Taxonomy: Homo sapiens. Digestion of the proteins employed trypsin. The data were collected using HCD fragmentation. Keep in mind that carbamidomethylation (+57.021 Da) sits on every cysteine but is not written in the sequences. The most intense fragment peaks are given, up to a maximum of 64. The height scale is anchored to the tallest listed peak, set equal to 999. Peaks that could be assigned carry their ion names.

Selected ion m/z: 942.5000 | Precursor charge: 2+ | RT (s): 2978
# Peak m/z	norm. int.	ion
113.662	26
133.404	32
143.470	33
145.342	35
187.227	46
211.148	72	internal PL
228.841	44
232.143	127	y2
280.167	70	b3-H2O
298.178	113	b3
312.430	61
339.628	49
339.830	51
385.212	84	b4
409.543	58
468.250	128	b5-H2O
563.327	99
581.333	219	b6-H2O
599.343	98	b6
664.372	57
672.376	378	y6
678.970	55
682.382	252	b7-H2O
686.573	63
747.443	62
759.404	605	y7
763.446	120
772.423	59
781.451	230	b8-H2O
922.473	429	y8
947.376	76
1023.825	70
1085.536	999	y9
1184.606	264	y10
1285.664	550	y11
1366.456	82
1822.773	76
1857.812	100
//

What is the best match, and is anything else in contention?
SPLSTLTVYYSPETIGR
Confidence in the match: 0.99

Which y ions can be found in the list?
y2, y6, y7, y8, y9, y10 and y11.

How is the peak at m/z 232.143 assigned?
m/z 232.143, ion y2, the last 2 residues (GR), charge 1+.